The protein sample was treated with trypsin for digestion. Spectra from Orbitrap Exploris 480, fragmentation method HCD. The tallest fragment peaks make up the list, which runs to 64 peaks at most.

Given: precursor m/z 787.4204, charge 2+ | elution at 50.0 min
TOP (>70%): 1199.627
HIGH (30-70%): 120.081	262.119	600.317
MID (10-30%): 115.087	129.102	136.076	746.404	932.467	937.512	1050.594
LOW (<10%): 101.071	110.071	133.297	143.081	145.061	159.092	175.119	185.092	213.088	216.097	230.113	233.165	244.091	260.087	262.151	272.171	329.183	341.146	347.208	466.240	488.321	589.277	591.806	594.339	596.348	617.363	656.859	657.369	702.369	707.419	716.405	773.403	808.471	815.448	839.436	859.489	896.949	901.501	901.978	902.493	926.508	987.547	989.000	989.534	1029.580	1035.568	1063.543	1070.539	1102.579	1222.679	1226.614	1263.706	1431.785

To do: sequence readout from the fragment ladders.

The precursor is at m/z 787.4204, its charge is 2+, and its neutral mass is 1572.826 Da.

Start at 19.018 (water plus a proton) and follow the y series from the C-terminus:
y1 175.119: +156.101 = R
y2 262.151: +87.032 = S
y4 488.321: +226.170 = possibly L/I + L/I
y5 617.363: +129.042 = E
y6 746.404: +129.041 = E
y7 859.489: +113.085 = L/I
y8 987.547: +128.058 = Q
y9 1102.579: +115.032 = D
y10 1199.627: +97.048 = P
Mass difference, last y ion to MH+: 374.21 = a gap, not read here

Partial sequence: {374.21}PDQLEE{226.170}SR. Any L could be I.

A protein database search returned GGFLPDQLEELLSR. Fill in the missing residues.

374.21: GGFL, 374.195 by calculation
226.170: LL, 226.168 by calculation
Whole peptide: calculated 1572.815 Da, measured 1572.826.

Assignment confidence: 0.90
Annotation:
- Q immonium, 101.071
- F immonium, 120.081
- y1+, 175.119
- int PD-CO, 185.092
- int PD, 213.088
- int DQ-CO, 216.097
- int DQ, 244.091
- b3+, 262.119
- y2+, 262.151
- int PDQ, 341.146
- y4+, 488.321
- y10-NH3++, 591.806
- y10++, 600.317
- y5+, 617.363
- y11++, 656.859
- y6+, 746.404
- y7+, 859.489
- y8+, 987.547
- y9+, 1102.579
- y10+, 1199.627